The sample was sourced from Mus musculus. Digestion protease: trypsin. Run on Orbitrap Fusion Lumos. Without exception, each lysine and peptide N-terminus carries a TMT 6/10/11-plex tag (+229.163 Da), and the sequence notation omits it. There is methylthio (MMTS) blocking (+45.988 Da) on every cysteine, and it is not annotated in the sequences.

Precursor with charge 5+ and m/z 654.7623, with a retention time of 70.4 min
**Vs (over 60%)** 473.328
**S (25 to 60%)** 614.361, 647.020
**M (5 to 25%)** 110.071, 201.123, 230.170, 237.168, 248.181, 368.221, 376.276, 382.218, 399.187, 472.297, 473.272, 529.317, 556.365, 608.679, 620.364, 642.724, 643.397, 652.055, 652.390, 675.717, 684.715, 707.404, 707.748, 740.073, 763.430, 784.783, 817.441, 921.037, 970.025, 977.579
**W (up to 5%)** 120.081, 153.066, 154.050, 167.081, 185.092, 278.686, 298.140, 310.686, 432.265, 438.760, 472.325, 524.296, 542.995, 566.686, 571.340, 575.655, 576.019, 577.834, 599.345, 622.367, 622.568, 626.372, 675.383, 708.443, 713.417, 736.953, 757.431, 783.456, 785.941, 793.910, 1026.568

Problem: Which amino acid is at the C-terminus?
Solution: The residue is lysine (K).

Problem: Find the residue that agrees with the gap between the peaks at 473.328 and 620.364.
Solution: The two peaks differ by 147.036; this matches methionine (M) with oxidation, residue mass 147.035.

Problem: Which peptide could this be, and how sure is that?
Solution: LEGPHLS(ph)LKGPGVDLPSVDLSM(ox)PK (confidence 0.99)

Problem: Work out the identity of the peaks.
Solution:
- 110.071: Imm-H
- 167.081: PS-H2O internal
- 185.092: PS internal
- 201.123: LS internal
- 230.170: intact tag
- 237.168: y2²⁺
- 278.686: y3-CH4SO²⁺
- 310.686: y3²⁺
- 376.276: y1
- 382.218: b5²⁺
- 399.187: PSVD internal
- 438.760: b6²⁺
- 472.297: b2
- 473.272: b7-H3PO4²⁺
- 473.328: y2
- 524.296: b10³⁺
- 529.317: b3
- 556.365: y3-CH4SO
- 575.655: b12³⁺
- 608.679: b13³⁺
- 620.364: y3
- 626.372: b4
- 643.397: y4-CH4SO
- 647.020: b14³⁺
- 684.715: b15³⁺
- 708.443: b9-H3PO4²⁺
- 736.953: b10-H3PO4²⁺
- 757.431: b9²⁺
- 763.430: b5
- 785.941: b10²⁺
- 817.441: b19³⁺
- 921.037: b14-H3PO4²⁺
- 970.025: b14²⁺
- 977.579: b15-H3PO4²⁺
- 1026.568: b15²⁺